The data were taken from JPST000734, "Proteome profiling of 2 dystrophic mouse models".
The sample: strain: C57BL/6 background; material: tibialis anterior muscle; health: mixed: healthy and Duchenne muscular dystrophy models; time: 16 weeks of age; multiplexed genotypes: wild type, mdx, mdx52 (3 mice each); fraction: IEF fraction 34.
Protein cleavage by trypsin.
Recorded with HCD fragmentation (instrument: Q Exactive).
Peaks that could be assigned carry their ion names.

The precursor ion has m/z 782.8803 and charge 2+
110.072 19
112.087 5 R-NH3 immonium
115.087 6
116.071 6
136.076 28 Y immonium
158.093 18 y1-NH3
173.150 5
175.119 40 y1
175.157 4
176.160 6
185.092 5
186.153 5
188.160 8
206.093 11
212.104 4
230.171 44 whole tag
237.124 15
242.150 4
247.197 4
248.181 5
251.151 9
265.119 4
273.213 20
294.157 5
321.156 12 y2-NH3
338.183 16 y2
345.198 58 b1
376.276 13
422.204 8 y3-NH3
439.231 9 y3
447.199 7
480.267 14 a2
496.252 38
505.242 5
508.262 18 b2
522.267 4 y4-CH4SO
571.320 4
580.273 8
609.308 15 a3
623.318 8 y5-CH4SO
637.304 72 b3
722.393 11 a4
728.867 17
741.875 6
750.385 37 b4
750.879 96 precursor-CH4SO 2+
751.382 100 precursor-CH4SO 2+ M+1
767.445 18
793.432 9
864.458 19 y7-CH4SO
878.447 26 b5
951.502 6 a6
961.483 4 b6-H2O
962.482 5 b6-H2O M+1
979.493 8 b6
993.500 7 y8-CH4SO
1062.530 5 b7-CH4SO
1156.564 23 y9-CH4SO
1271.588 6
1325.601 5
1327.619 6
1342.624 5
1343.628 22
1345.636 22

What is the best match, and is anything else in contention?
#1 [+229.1629]-DYELQTM[+15.9949]TYR, 0.99

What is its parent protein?
Dystonin (Dst, Q91ZU6), residues 1363 to 1372.

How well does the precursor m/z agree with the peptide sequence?
The error is +1.2 ppm relative to the theoretical m/z of 782.8794.